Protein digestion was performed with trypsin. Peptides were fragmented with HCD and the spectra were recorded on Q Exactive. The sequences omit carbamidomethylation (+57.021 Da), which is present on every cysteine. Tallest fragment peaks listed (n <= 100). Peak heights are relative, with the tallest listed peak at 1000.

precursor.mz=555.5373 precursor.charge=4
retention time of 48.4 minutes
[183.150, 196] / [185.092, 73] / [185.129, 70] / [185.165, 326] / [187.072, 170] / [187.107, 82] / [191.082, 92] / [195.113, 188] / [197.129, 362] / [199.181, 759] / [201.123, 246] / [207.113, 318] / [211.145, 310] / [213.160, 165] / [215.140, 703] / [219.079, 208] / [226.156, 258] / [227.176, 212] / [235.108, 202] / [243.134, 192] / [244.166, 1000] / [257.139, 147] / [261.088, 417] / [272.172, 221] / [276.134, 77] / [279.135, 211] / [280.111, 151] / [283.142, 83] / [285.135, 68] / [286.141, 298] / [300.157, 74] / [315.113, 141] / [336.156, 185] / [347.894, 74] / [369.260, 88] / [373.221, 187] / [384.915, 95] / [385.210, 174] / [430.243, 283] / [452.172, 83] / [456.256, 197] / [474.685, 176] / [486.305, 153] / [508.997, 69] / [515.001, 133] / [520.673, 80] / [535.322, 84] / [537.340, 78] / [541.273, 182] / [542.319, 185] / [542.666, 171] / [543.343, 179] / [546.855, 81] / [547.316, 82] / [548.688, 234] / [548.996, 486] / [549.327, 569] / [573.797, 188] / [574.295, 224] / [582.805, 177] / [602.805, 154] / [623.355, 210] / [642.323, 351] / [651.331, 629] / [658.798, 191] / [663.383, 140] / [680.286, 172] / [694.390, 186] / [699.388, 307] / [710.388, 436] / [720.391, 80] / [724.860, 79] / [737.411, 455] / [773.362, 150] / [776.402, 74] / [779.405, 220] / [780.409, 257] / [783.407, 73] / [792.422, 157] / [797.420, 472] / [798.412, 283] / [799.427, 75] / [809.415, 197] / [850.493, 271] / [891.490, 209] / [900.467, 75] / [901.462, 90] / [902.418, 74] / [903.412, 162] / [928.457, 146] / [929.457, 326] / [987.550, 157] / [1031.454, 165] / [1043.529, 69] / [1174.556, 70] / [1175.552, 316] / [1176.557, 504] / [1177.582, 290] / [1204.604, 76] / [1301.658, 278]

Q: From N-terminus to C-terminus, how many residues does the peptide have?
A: A total of 19 residues.

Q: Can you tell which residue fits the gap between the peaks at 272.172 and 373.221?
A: The gap comes to 101.049. The residue that fits is threonine (T), residue mass 101.048.

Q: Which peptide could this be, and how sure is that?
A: LIADVVCFPGCHINHLTPR
Estimated confidence: 99%

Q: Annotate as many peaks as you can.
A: y_2 +PR (272.172), y_3 +T (373.221), y_4 +L (486.305), y_6 +NH (737.411), y_7 +I (850.493), y_8 +H (987.550), y_9++ +C (574.295), y_10 +G (1204.604), y_10++ (602.805), y_11 +P (1301.658), y_11++ (651.331), y_12++ +F (724.860), b_2 +LI (227.176), y_11-H2O++ (642.323), b_8-H2O (900.467), a_2 (199.181), int(ADV) (286.141), int(IAD) (300.157), int(PGC) (315.113), int(ADVV) (385.210), int(PGCH) (452.172)